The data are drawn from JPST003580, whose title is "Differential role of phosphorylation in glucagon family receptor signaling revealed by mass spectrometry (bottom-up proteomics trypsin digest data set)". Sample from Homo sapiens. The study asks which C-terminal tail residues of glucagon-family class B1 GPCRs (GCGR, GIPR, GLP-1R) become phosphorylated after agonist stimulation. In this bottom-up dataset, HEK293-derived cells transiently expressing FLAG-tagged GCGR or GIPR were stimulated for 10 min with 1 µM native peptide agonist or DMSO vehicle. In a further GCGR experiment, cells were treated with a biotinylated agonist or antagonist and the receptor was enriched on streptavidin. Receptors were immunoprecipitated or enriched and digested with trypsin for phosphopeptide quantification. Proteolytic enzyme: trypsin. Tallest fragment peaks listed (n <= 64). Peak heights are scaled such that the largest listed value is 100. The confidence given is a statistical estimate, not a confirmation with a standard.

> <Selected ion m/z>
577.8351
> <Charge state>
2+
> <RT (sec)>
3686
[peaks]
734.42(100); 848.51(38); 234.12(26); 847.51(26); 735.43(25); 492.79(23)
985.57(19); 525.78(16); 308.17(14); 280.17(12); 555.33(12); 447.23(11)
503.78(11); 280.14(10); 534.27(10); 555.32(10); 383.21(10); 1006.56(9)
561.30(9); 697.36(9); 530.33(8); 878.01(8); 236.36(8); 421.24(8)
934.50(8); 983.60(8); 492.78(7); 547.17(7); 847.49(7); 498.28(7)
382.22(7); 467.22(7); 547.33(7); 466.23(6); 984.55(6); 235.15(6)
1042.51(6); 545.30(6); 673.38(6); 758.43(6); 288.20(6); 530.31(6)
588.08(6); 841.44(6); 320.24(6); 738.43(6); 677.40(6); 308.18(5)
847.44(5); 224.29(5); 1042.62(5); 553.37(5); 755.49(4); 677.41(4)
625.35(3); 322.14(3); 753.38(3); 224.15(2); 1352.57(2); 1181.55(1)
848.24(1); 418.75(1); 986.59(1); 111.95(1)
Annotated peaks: {"734.42": "y6", "847.51": "y7", "492.79": "y8++", "308.17": "b2", "280.17": "a2", "530.33": "y4", "984.55": "y8", "288.20": "y2", "738.43": "b6", "677.40": "y5", "625.35": "b5"}
Likeliest peptide: (+57.02)-LHLGFIEIR
Confidence in the match: 85%
Modified residues: carbamidomethylation on the N-terminus
Precursor error: -4.4 ppm
Matched intensity: 33%
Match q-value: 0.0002
Source protein: Putative RNA-binding protein Luc7-like 2 (LUC7L2, Q9Y383)
Location: 214-222
Observed mass: 1153.656 Da